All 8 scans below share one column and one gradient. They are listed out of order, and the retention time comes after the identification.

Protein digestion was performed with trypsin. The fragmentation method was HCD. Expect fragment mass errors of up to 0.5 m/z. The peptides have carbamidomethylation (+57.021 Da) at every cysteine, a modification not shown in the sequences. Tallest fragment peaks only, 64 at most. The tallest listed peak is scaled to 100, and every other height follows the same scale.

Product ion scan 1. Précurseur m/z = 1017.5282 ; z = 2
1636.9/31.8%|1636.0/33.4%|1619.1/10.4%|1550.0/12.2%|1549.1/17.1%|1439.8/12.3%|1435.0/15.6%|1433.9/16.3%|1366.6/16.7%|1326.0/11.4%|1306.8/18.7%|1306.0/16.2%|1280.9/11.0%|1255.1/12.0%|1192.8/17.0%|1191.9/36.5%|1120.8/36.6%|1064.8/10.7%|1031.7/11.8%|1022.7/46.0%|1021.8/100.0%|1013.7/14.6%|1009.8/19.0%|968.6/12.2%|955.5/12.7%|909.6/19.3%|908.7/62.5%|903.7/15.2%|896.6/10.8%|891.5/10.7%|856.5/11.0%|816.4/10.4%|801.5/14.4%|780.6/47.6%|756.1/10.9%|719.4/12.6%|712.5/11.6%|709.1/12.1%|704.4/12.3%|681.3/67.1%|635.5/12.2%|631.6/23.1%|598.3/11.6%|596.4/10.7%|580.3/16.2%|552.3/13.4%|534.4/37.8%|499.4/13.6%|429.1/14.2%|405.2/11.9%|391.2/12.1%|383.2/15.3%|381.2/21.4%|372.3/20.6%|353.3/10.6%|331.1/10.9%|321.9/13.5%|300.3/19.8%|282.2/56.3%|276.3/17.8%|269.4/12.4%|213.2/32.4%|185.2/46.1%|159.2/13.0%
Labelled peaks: a2 at 185.2, b2 at 213.2, y2 at 276.3, b3 at 300.3, y4 at 534.4, y10^2 at 596.4, y5 at 681.3, b7-NH3 at 712.5, y6 at 780.6, y7-NH3 at 891.5, b9-H2O at 896.6, y7 at 908.7, y7 13C at 909.6, b10 at 1013.7, y8 at 1021.8, y8 13C at 1022.7, y9 at 1120.8, y10 at 1191.9, y10 13C at 1192.8, y11 at 1306.0, y12 at 1433.9, y12 13C at 1435.0, y14 at 1636.0, y14 13C at 1636.9
Putative IDs:
1) VISVSDQNAVIQVFEETR (99%)
RT: 101.7 min

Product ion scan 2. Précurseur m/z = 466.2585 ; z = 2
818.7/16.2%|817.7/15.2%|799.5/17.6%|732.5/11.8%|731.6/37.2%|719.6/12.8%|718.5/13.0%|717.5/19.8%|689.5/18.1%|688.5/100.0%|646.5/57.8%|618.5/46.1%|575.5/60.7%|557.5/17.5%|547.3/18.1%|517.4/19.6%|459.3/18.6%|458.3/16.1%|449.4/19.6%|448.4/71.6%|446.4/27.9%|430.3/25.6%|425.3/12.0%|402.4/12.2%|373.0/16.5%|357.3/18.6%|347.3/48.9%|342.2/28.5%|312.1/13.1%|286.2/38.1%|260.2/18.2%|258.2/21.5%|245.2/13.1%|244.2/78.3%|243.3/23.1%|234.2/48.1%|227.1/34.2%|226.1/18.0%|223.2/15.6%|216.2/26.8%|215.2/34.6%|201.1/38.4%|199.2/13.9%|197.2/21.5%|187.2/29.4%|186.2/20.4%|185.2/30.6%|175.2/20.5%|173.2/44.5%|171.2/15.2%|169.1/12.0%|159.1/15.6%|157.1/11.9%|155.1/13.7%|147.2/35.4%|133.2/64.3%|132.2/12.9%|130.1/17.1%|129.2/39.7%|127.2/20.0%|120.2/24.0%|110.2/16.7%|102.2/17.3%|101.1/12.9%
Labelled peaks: y1-H2O at 129.2, y1 at 147.2, b2-H2O at 226.1, b2-NH3 at 227.1, y2 at 234.2, b2 at 244.2, y3 at 347.3, b3 at 357.3, y4 at 446.4, y5 at 575.5, y6 at 688.5, y6 13C at 689.5, y7-NH3 at 799.5
Putative IDs:
1) DQLEVLSK (99%)
RT: 47.4 min

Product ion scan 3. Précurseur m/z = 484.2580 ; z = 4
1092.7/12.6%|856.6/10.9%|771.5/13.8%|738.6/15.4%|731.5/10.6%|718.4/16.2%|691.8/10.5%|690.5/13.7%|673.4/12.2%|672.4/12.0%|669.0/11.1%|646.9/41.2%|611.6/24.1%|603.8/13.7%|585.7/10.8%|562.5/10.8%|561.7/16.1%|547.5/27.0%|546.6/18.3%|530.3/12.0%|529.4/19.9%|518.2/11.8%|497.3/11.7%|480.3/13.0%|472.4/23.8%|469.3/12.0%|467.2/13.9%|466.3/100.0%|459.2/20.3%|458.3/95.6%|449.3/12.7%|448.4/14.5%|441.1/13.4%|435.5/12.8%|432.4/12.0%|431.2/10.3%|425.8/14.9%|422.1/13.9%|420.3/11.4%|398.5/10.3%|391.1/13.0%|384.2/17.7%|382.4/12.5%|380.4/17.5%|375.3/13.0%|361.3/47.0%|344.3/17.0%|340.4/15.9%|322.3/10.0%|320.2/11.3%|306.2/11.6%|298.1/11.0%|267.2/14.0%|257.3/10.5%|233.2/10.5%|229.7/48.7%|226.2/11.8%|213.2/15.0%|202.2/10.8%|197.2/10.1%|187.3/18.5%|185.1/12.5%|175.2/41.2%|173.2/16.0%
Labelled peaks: a2 at 173.2, y1 at 175.2, y4^2 at 229.7, b3 at 298.1, y3 at 361.3, y4 at 458.3, y4 13C at 459.2, y5 at 529.4, b11^2 at 611.6, b12^2 at 646.9
Putative IDs:
1) SLPKPSHPDYVALAPADR (99%)
RT: 52.5 min

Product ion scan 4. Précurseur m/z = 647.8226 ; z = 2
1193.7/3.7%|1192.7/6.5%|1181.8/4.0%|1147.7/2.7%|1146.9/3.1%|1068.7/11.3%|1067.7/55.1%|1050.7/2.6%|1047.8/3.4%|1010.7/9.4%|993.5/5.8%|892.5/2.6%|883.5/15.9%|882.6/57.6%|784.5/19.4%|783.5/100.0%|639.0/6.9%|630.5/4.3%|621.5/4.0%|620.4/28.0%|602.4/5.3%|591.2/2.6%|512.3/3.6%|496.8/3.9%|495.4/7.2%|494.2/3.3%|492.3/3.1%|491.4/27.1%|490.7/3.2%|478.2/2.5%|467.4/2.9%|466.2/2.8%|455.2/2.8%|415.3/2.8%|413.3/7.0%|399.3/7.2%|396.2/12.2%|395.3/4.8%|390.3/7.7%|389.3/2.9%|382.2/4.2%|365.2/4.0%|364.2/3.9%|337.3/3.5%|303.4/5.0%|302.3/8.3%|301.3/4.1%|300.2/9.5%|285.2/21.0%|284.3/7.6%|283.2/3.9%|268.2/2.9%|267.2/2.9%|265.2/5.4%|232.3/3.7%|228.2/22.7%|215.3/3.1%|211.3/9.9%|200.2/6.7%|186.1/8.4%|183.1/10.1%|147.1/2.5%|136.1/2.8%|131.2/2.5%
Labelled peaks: a2 at 200.2, b2-NH3 at 211.3, y2-NH3 at 215.3, b2 at 228.2, y2 at 232.3, b3-H2O at 267.2, b3-NH3 at 268.2, b3 at 285.2, y4 at 390.3, b4-H2O at 395.3, b4-NH3 at 396.2, b4 at 413.3, y5 at 491.4, y5 13C at 492.3, b5-NH3 at 495.4, b5 at 512.3, y6-H2O at 602.4, y6 at 620.4, y6 13C at 621.5, parent-H2O^2 at 639.0, y7 at 783.5, y7 13C at 784.5, y8 at 882.6, y8 13C at 883.5, y9-NH3 at 993.5, y9 at 1010.7, y10-NH3 at 1050.7, y10 at 1067.7, y10 13C at 1068.7, y11 at 1181.8
Putative IDs:
1) LNGQVYETSAGR (99%)
RT: 34.3 min

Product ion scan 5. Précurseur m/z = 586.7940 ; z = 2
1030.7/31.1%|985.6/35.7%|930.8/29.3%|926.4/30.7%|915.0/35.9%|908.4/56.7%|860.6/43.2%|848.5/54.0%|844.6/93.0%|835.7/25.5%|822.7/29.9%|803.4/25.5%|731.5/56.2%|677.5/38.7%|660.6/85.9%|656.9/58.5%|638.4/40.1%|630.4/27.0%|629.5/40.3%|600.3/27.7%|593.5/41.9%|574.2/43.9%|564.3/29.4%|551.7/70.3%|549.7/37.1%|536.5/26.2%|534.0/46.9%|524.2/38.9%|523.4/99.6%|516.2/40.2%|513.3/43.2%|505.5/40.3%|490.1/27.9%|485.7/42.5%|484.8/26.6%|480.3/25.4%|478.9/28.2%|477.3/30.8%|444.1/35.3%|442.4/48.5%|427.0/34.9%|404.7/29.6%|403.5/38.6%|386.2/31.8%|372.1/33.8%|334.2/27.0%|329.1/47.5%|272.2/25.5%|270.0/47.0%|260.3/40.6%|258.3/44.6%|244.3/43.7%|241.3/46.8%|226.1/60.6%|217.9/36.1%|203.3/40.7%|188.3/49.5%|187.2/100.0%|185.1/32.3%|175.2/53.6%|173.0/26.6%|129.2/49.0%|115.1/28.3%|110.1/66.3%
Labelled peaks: imm(H) at 110.1, a2 at 115.1, y1 at 175.2, b4 at 329.1, b5 at 442.4, y8^2 at 480.3, b6 at 513.3, y4 at 523.4, y4 13C at 524.2, y5 at 660.6, y6 at 731.5, b9 at 835.7, y7 at 844.6, y9 at 1030.7
Putative IDs:
1) AAADLAHQGYR (99%)
RT: 27.3 min

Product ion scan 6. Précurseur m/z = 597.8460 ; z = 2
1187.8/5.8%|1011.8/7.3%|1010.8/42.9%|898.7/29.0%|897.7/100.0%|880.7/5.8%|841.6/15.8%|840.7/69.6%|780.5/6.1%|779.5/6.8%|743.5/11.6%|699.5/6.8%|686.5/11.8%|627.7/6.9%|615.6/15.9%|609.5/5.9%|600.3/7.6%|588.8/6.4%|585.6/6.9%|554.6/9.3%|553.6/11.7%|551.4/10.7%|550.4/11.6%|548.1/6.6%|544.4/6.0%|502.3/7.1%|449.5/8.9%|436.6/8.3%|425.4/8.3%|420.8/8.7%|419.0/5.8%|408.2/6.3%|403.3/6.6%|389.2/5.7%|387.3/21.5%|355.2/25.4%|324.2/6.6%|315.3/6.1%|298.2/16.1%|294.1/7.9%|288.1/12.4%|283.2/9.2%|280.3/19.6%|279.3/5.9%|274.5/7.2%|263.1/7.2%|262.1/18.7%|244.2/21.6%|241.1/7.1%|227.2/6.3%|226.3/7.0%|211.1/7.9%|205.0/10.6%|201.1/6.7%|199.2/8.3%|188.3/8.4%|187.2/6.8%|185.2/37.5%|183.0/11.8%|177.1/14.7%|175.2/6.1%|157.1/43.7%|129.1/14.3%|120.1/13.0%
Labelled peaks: a2 at 157.1, y1 at 175.2, b2 at 185.2, y2 at 274.5, b3-H2O at 280.3, b3 at 298.2, b4 at 355.2, y3 at 387.3, y8^2 at 420.8, y9^2 at 449.5, y4 at 502.3, y5 at 615.6, y6 at 686.5, y7 at 743.5, y8 at 840.7, y8 13C at 841.6, y9 at 897.7, y9 13C at 898.7, y10 at 1010.8, y10 13C at 1011.8
Putative IDs:
1) SPLGPGALDLVR (99%)
RT: 77.5 min

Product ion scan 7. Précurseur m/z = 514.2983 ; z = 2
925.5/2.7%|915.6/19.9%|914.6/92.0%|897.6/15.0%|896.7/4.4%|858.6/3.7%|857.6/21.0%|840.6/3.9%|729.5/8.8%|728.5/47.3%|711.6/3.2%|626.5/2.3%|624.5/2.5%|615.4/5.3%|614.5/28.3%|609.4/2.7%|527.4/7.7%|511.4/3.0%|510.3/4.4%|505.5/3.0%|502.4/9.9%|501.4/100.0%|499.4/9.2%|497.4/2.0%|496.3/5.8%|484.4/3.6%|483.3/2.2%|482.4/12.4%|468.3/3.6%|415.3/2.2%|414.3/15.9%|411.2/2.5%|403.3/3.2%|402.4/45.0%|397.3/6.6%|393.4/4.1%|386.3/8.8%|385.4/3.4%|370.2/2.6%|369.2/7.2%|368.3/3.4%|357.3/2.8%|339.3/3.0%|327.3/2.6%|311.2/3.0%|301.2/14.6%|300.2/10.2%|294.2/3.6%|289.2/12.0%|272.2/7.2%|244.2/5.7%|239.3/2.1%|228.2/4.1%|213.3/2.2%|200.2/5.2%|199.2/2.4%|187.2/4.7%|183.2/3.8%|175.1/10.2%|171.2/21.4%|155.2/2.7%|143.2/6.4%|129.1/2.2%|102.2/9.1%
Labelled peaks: a2 at 143.2, b2 at 171.2, y1 at 175.1, y2 at 289.2, b3 at 300.2, a4 at 386.3, b4-NH3 at 397.3, y3 at 402.4, y3 13C at 403.3, b4 at 414.3, b4 13C at 415.3, y4-NH3 at 484.4, a5 at 499.4, y4 at 501.4, y4 13C at 502.4, parent-H2O^2 at 505.5, b5-NH3 at 510.3, b5 at 527.4, b6-NH3 at 609.4, y5 at 614.5, y5 13C at 615.4, b6 at 626.5, y6 at 728.5, y6 13C at 729.5, y7-NH3 at 840.6, y7 at 857.6, y7 13C at 858.6, y8-NH3 at 897.6, y8 at 914.6, y8 13C at 915.6
Putative IDs:
1) IGENIVLNR (99%)
RT: 52.2 min

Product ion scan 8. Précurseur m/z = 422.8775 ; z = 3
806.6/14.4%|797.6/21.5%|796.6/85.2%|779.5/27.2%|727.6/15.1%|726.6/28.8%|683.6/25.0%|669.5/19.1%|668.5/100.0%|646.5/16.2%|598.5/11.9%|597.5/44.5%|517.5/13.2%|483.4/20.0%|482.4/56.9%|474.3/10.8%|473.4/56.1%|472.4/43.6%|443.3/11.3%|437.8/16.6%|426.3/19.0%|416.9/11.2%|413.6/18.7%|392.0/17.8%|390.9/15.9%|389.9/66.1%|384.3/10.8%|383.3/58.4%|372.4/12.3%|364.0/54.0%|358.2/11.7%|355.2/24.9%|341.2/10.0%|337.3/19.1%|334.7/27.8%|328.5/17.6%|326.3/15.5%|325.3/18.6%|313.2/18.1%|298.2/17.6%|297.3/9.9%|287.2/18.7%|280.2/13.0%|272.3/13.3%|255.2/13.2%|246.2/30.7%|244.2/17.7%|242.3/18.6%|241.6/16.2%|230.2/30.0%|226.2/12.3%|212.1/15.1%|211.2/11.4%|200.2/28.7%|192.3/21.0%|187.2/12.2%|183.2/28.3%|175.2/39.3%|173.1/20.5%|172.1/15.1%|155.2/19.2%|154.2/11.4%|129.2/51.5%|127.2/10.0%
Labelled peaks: b2 at 129.2, y1 at 175.2, y3^2 at 192.3, b3-H2O at 226.2, b3 at 244.2, y2 at 246.2, y6^2 at 334.7, b4-NH3 at 341.2, b4 at 358.2, y3 at 383.3, y3 13C at 384.3, y4 at 482.4, y4 13C at 483.4, y5 at 597.5, y6 at 668.5, y6 13C at 669.5, y7 at 796.6, y7 13C at 797.6
Putative IDs:
1) AGDNIQADVHAR (99%)
RT: 27.7 min